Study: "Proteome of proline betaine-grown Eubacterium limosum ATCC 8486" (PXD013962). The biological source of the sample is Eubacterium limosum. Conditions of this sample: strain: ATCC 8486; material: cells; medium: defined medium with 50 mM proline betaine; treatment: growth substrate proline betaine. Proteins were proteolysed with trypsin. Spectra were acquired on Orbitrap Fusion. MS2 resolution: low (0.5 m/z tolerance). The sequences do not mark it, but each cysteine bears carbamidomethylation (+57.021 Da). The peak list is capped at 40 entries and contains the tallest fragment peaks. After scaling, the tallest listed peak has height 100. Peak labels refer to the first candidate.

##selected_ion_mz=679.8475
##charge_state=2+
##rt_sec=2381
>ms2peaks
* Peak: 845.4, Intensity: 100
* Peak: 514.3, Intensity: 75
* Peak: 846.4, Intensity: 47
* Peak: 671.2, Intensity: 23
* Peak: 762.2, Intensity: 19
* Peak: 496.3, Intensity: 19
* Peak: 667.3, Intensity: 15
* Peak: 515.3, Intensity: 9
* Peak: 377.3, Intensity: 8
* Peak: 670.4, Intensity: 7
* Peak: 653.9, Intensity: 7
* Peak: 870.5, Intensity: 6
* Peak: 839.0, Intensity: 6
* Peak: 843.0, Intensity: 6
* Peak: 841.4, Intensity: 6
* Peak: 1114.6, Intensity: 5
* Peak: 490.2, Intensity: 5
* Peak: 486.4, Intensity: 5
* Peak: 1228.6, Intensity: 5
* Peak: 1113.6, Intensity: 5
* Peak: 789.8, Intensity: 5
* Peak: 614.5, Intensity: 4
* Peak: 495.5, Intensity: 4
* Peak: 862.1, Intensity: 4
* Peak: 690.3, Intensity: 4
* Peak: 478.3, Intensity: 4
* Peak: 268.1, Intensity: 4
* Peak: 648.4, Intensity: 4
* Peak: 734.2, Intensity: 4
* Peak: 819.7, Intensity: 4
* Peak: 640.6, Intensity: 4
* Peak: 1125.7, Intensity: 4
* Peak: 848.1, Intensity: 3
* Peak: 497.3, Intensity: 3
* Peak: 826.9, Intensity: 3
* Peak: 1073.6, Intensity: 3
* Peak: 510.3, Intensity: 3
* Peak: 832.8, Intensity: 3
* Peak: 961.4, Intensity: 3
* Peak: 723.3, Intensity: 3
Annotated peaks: {"y3 +MNL": 377.3, "y4 +L": 490.2, "y7 +PEE": 845.4, "y9 +DI": 1073.6, "b5": 514.3, "b10": 1113.6, "y11-17": 1228.6, "b3-18": 268.1, "b5-18": 496.3, "a5": 486.4, "a8": 841.4, "prec-18^2": 671.2, "b5-18 13C": 497.3, "b5 13C": 515.3, "y7 13C": 846.4}
First choice: ITADIPEELMNL
Match confidence: 90%
PTMs: none; Elemental formula: C59H99N13O21S; Theoretical neutral mass: 1357.6799 Da; Precursor mass error: +0.4 ppm; Matched intensity: 70%; Bonds covered: 5 of 11; Protein: Ribosome maturation factor RimM (rimM, A0ABT5UQG5); Residues: 160-171; Organism: Eubacterium limosum; Precursor neutral mass: 1357.680 Da; Order not shown by the fragments: I1-A3, D4-I5, P6-E8, N11-L12